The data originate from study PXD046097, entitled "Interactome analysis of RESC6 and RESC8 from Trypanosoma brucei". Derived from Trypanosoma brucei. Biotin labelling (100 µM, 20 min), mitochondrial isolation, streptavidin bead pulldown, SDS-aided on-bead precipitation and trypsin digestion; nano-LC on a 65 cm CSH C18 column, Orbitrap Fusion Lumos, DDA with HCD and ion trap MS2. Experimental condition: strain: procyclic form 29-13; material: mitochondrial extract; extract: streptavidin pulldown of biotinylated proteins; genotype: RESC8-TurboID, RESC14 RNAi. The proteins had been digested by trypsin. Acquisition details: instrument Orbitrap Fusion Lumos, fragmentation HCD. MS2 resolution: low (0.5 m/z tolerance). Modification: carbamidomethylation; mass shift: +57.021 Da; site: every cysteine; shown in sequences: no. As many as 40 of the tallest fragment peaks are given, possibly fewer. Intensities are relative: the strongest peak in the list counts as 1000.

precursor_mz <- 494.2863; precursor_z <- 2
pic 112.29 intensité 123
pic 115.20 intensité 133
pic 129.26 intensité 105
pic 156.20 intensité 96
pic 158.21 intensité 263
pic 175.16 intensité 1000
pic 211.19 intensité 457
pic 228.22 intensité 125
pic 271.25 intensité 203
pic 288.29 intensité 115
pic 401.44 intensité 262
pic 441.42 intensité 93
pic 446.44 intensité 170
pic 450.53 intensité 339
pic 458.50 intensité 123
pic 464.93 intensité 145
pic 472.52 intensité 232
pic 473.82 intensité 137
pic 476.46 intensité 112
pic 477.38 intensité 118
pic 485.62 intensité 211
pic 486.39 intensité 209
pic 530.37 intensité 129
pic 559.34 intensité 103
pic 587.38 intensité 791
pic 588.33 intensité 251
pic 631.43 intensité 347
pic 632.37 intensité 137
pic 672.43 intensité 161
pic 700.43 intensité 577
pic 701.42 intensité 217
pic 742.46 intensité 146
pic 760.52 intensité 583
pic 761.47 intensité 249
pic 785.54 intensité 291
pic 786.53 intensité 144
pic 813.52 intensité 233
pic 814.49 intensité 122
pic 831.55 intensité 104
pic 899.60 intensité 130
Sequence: ARETEILR
How sure: almost certain, 99%
PTMs: none | Formula: C41H74N14O14 | Precursor error: +7.2 ppm | Intensity explained: 75% | Backbone bonds with an ion: 6 of 7 | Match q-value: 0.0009 | Precursor neutral mass: 986.558 Da | Order taken from the database: A1-R2
Marked peaks:
- 175.16: y1
- 288.29: y2
- 401.44: y3
- 530.37: y4
- 631.43: y5
- 760.52: y6
- 228.22: b2
- 587.38: b5
- 700.43: b6
- 813.52: b7
- 158.21: y1-NH3
- 271.25: y2-NH3
- 742.46: y6-H2O
- 899.60: y7-NH3
- 211.19: b2-NH3
- 559.34: a5
- 672.43: a6
- 785.54: a7
- 485.62: p-H2O^2
- 588.33: b5 13C
- 632.37: y5 13C
- 701.42: b6 13C
- 761.47: y6 13C
- 814.49: b7 13C